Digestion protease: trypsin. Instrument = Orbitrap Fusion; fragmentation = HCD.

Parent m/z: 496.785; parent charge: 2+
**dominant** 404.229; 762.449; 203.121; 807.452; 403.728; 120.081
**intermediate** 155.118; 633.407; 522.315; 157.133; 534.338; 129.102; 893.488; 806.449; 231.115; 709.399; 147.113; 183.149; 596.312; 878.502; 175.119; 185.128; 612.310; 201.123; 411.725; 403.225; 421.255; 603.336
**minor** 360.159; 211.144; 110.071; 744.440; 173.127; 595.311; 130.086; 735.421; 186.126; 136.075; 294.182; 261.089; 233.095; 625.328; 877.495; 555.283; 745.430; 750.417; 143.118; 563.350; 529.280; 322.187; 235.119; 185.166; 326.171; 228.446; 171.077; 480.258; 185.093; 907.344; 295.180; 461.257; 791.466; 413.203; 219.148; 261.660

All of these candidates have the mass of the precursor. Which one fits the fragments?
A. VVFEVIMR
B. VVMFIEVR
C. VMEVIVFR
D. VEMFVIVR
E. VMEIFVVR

C, VMEVIVFR.

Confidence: 99%
Assigned peaks:
175.119  y1
322.187  y2
421.255  y3
534.338  y4
633.407  y5
762.449  y6
893.488  y7
231.115  b2
360.159  b3
404.229  y3-NH3
744.440  y6-H2O
745.430  y6-NH3
203.121  a2
233.095  internal-ME-CO
261.089  internal-ME
120.081  F immonium